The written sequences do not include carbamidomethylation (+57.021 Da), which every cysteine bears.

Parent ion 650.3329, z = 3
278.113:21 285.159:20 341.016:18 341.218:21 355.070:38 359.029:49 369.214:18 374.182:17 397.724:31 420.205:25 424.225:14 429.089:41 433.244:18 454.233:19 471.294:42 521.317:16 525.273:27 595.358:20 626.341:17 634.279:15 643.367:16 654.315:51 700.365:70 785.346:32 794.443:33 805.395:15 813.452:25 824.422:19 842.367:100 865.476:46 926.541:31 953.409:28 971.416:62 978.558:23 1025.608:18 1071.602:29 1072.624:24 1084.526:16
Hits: {"QIVPGLEGALEGMSFGESK": 0.90}
Mods: none
Mass error: +8.0 ppm
Protein's organism: Myxococcus xanthus
Precursor neutral mass: 1947.977 Da
Order taken from the database: Q1-V3, P4-G8, S14-F15, G16-K19
Interpreted peaks: {"b(3)": 341.218, "y(4)": 420.205, "y(6)": 654.315, "y(7)": 785.346, "b(8)": 794.443, "y(8)": 842.367, "b(9)": 865.476, "y(9)-H2O": 953.409, "y(9)": 971.416, "b(10)": 978.558}

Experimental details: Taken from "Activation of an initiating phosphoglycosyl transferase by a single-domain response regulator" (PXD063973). The material is from Myxococcus xanthus DK 1622. Proteolytic enzyme: trypsin. The fragmentation method was HCD, and the measurements were made on Orbitrap Exploris 480.